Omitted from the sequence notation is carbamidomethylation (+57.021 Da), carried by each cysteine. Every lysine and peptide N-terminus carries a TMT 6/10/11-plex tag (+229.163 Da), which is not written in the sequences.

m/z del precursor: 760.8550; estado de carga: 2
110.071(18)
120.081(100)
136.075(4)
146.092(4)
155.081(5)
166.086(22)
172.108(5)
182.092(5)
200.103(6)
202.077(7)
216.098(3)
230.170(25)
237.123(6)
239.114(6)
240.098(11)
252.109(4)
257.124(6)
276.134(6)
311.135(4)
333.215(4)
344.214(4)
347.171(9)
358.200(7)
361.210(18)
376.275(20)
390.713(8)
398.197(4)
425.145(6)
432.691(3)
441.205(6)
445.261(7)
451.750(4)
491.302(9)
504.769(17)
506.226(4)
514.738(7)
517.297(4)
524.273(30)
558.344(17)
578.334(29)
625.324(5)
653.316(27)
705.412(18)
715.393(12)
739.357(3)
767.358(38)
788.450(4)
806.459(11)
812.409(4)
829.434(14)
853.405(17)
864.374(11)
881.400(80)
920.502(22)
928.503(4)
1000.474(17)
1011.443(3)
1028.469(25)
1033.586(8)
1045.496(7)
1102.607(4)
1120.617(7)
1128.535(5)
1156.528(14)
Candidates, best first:
#1 MYENNFQQAF [99%]
Mods: only the fixed ones
Theoretical neutral mass: 1519.6969 Da
Precursor error: -0.9 ppm
Explained intensity: 59%
Bonds covered: 9 of 9
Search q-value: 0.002
Source protein: DUF4835 family protein (EU348_13575, A0A411DPA6)
Neutral mass: 1519.695 Da
Fragment annotation:
| m/z | ion |
|---|---|
| 166.086 | y1 |
| 237.123 | y2 |
| 361.210 | b1 |
| 524.273 | b2 |
| 653.316 | b3 |
| 767.358 | b4 |
| 881.400 | b5 |
| 1028.469 | b6 |
| 1156.528 | b7 |
| 347.171 | y3-H2O |
| 864.374 | b5-NH3 |
| 1011.443 | b6-NH3 |
| 333.215 | a1 |
| 625.324 | a3 |
| 853.405 | a5 |
| 1000.474 | a6 |
| 1128.535 | a7 |
| 172.108 | int(QA-CO) |
| 200.103 | int(QA) |
| 257.124 | int(QQ) |
| 276.134 | int(FQ) |
| 120.081 | F immonium |
| 136.075 | Y immonium |
| 230.170 | whole tag |

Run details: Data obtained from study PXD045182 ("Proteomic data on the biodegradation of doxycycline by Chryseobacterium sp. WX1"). Source organism: Chryseobacterium sp. P567. A doxycycline-degrading bacterium, Chryseobacterium sp. WX1, was studied to understand the molecular basis of doxycycline degradation. Cells were grown in triplicate in degradation medium with or without doxycycline (50 mg/L) for 24 h, and proteomes were compared by TMT-labelled quantitative proteomics, with the pooled TMT sample fractionated into 14 runs. The sample: strain: WX1; material: cells; time: 24 h; medium: doxycycline degradation medium. Proteins were cut into peptides with trypsin. Precursors were fragmented using HCD; instrument: Orbitrap Exploris 480.